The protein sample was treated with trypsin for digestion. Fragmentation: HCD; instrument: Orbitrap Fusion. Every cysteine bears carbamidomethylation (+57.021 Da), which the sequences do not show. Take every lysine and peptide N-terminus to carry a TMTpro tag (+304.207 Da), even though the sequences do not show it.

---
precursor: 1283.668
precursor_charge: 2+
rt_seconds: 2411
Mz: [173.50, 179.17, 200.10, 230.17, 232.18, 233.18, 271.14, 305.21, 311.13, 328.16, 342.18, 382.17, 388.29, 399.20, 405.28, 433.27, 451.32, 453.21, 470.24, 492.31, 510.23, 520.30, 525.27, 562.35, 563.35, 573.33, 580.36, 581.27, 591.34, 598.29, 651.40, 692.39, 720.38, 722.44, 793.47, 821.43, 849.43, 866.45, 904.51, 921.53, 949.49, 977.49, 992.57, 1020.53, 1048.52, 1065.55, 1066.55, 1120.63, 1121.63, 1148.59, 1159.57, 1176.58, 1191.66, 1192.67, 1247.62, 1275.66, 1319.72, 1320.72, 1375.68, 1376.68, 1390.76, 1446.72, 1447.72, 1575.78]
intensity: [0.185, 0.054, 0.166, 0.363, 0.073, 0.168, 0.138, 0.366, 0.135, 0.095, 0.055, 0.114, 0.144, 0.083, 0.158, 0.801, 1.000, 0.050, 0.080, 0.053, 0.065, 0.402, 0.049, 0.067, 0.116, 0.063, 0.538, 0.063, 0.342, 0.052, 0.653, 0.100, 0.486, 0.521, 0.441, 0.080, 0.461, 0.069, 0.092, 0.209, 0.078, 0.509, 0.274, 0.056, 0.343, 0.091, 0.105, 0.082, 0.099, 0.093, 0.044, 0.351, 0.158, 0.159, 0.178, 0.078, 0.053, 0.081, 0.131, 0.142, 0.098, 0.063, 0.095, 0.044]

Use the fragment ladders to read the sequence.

For the precursor at m/z 1283.668 in charge state 2+, the neutral mass is 2565.321 Da.

Starting from water plus a proton (19.018), the y series reads from the C-terminus:
y1 451.32: +432.30 = K(+304.21)
y2 580.36: +129.04 = E
y3 651.40: +71.04 = A
y4 722.44: +71.04 = A
y5 793.47: +71.03 = A
y6 921.53: +128.06 = Q
y7 992.57: +71.04 = A
y8 1120.63: +128.06 = Q
y9 1191.66: +71.03 = A
y10 1319.72: +128.06 = Q
y11 1390.76: +71.04 = A
Final y -> MH+: 1175.57 = an unread stretch

Stepping through the b ions from the N-terminus, beginning from a proton (1.007):
b1 433.27: +432.26 = Q with the terminal +304.21
b2 520.30: +87.03 = S
b3 591.34: +71.04 = A
b4 720.38: +129.04 = E
b5 849.43: +129.05 = E
b6 977.49: +128.06 = Q
b7 1048.52: +71.03 = A
b8 1176.58: +128.06 = Q
b9 1247.62: +71.04 = A
b10 1375.68: +128.06 = Q
b11 1446.72: +71.04 = A

Match = QSAEEQAQAQAQAQAAAEK, mass (calc.) = 2565.328 Da.

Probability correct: 0.99
Interpreted peaks:
200.10  internal QA
271.14  internal AQA
305.21  whole tag
328.16  internal QAQ
342.18  internal AQAA
399.20  internal QAQA
405.28  a(1)
433.27  b(1)
451.32  y(1)
492.31  a(2)
520.30  b(2)
562.35  y(2)-18
563.35  a(3)
573.33  b(3)-18
580.36  y(2)
591.34  b(3)
651.40  y(3)
692.39  a(4)
720.38  b(4)
722.44  y(4)
793.47  y(5)
821.43  a(5)
849.43  b(5)
904.51  y(6)-17
921.53  y(6)
949.49  a(6)
977.49  b(6)
992.57  y(7)
1020.53  a(7)
1048.52  b(7)
1120.63  y(8)
1121.63  y(8) M+1
1148.59  a(8)
1176.58  b(8)
1191.66  y(9)
1192.67  y(9) M+1
1247.62  b(9)
1319.72  y(10)
1320.72  y(10) M+1
1375.68  b(10)
1376.68  b(10) M+1
1390.76  y(11)
1446.72  b(11)
1447.72  b(11) M+1